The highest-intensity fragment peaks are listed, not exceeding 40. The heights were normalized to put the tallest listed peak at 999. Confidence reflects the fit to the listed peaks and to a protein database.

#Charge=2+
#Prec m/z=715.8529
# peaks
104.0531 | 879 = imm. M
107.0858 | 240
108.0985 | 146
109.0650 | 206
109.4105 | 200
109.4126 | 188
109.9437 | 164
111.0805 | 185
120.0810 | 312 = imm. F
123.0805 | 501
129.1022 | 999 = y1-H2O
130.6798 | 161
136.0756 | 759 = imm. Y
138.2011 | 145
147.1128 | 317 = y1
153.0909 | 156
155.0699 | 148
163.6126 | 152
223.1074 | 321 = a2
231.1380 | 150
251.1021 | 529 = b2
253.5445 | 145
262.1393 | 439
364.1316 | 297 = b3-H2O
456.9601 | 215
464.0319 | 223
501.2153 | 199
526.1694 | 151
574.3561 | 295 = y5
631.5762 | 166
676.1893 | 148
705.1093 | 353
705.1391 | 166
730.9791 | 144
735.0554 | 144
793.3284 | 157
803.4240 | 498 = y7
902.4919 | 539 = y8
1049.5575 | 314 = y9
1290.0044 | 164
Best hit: YSMFVNDGKIEK 0.99
Calculated monoisotopic mass: 1429.6912 Da | Matched intensity: 52% | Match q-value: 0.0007 | Source protein: Peroxiredoxin sll1621 (sll1621, P73728) | Position in protein: 133-144 | Taxon: Synechocystis sp.

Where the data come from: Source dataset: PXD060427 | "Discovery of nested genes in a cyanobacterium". The sample originates from Synechocystis sp. PCC 6803. Enzyme: trypsin. MS instrument: Q Exactive HF. Where isotope peaks gave a fragment's charge, it was converted to its singly charged m/z.